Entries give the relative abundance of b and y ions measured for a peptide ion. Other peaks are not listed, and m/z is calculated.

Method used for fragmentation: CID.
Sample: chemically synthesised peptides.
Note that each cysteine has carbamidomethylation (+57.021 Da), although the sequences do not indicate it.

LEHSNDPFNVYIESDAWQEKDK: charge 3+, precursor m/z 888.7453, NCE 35
260.142	1	y4(2+)
262.140	1	y2
291.138	1	b5(2+)
380.193	6	b3
390.235	4	y3
397.177	3	b7(2+)
417.211	2	y6(2+)
452.730	12	y7(2+)
467.225	4	b4
470.712	2	b8(2+)
510.243	4	y8(2+)
519.277	8	y4
527.733	5	b9(2+)
553.759	6	y9(2+)
577.267	9	b10(2+)
581.268	6	b5
618.281	6	y10(2+)
647.336	8	y5
674.823	10	y11(2+)
696.295	31	b6
715.341	6	b12(2+)
756.354	16	y12(2+)
779.862	6	b13(2+)
793.348	8	b7
805.888	7	y13(2+)
823.378	8	b14(2+)
833.415	21	y6
862.910	14	y14(2+)
880.892	10	b15(2+)
904.452	15	y7
916.410	4	b16(2+)
936.444	4	y15(2+)
940.416	6	b8
984.971	100	y16(2+)
1009.450	4	b17(2+)
1019.479	14	y8
1042.484	23	y17(2+)
1054.459	7	b9
1073.479	7	b18(2+)
1099.505	43	y18(2+)
1106.511	24	y9
1138.000	6	b19(2+)
1143.021	83	y19(2+)
1153.527	17	b10
1202.048	5	b20(2+)
1211.551	15	y20(2+)
1235.554	23	y10
1259.562	10	b21(2+)
1316.591	10	b11
1348.638	14	y11
1429.675	4	b12
1511.701	13	y12
1558.717	2	b13
1610.770	3	y13
1645.749	1	b14
1724.813	1	y14
1760.776	2	b15
1831.813	1	b16
1871.881	1	y15
1968.934	1	y16

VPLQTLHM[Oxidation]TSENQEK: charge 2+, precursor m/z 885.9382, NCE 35
310.213	6	b3
395.235	1	b7(2+)
404.214	19	y3
438.271	24	b4
518.257	42	y4
519.276	17	b9(2+)
539.319	5	b5
560.240	6	y9(2+)
616.782	2	y10(2+)
627.313	1	b11(2+)
647.299	10	y5
652.403	25	b6
667.306	12	y11(2+)
731.336	29	y12(2+)
734.332	37	y6
789.462	65	b7
812.885	32	b14(2+)
835.379	48	y7
836.404	100	y14(2+)
936.497	16	b8
982.415	36	y8
1037.545	19	b9
1119.474	54	y9
1124.577	7	b10
1232.558	14	y10
1253.620	29	b11
1333.605	31	y11
1367.662	9	b12
1461.664	8	y12
1495.721	12	b13
1574.748	4	y13
1624.764	3	b14
1671.801	3	y14

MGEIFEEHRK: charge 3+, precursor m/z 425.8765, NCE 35
147.113	1	y1
152.111	1	y2(2+)
189.069	1	b2
220.640	1	y3(2+)
285.161	1	y4(2+)
303.214	1	y2
318.112	1	b3
349.683	1	y5(2+)
431.196	1	b4
440.273	1	y3
479.759	6	y7(2+)
487.208	1	b8(2+)
544.280	8	y8(2+)
565.258	1	b9(2+)
569.315	1	y4
572.791	100	y9(2+)
578.264	1	b5
698.358	1	y5
707.307	1	b6
836.349	1	b7
845.426	1	y6
958.510	1	y7
973.408	1	b8

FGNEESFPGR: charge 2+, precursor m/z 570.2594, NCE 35
175.119	3	y1
205.097	3	b2
232.140	4	y2
282.150	1	y5(2+)
319.140	9	b3
329.193	100	y3
411.193	1	y7(2+)
448.183	23	b4
468.215	16	y8(2+)
476.262	41	y4
496.725	3	y9(2+)
563.294	70	y5
577.225	3	b5
664.257	11	b6
692.336	62	y6
811.326	15	b7
821.379	18	y7
908.378	2	b8
935.422	8	y8
965.400	2	b9
992.443	7	y9

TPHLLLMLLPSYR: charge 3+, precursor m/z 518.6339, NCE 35
175.119	10	y1
199.108	4	b2
213.111	1	y3(2+)
225.129	1	b4(2+)
261.637	60	y4(2+)
318.179	17	y5(2+)
336.167	3	b3
338.182	7	y2
338.213	7	b6(2+)
374.721	6	y6(2+)
403.733	12	b7(2+)
425.214	12	y3
440.241	6	y7(2+)
449.251	3	b4
460.275	100	b8(2+)
496.784	8	y8(2+)
522.267	3	y4
553.326	1	y9(2+)
562.335	4	b5
565.344	5	b10(2+)
609.868	1	y10(2+)
635.351	21	y5
675.419	6	b6
678.397	4	y11(2+)
690.391	2	b12(2+)
748.435	7	y6
806.459	11	b7
879.476	1	y7
919.543	60	b8
992.560	1	y8
1032.627	15	b9

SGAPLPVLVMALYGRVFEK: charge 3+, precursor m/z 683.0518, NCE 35
212.116	1	y3(2+)
216.098	10	b3
276.155	1	y2
313.151	2	b4
368.211	2	y6(2+)
423.224	2	y3
426.235	5	b5
506.285	1	y8(2+)
522.292	3	y4
523.287	1	b6
541.803	9	y9(2+)
607.324	4	y10(2+)
622.356	2	b7
656.858	5	y11(2+)
713.400	2	y12(2+)
735.415	1	y6
735.440	1	b8
763.432	8	b15(2+)
811.460	100	y14(2+)
834.508	2	b9
868.002	20	y15(2+)
886.500	4	b17(2+)
898.478	23	y7
951.021	2	b18(2+)
952.047	8	y17(2+)
965.549	1	b10
980.558	6	y18(2+)
1011.562	1	y8
1036.586	1	b11
1082.599	1	y9
1369.755	1	b14
1621.913	1	y14